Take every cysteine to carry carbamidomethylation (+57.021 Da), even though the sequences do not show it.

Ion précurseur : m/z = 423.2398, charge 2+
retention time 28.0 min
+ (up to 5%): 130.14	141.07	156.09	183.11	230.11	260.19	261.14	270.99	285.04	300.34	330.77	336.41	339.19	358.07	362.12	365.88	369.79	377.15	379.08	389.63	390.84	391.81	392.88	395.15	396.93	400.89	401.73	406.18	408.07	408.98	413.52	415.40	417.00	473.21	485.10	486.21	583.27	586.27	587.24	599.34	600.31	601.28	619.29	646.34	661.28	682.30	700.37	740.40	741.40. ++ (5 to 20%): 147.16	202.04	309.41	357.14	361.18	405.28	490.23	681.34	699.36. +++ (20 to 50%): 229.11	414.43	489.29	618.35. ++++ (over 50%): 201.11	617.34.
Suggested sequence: DIQQTIK
Assignment confidence: near certain
PTMs: none | Monoisotopic mass: 844.4654 Da | Matched intensity: 78% | Cleavages seen: 6 of 6 | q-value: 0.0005 | Protein: D-tagatose-1,6-bisphosphate aldolase subunit GatY (gatY, Q8X4R2) | Location: 217-223 | Organism: Escherichia coli | Neutral mass: 844.465 Da | Residues whose order the peaks leave open: none
Assignments:
147.16 y1
260.19 y2
361.18 y3
489.29 y4
617.34 y5
309.41 y5++
365.88 y6++
229.11 b2
357.14 b3
586.27 b5
699.36 b6
600.31 y5-NH3
681.34 b6-H2O
201.11 a2
414.43 precursor-H2O++
358.07 b3 isotope
362.12 y3 isotope
490.23 y4 isotope
587.24 b5 isotope
601.28 y5-NH3 isotope
618.35 y5 isotope
700.37 b6 isotope

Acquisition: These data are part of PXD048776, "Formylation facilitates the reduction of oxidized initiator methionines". organism=Escherichia coli. enzyme=trypsin. MS2 fragmentation method: CID. Fragment tolerance: 0.5 m/z.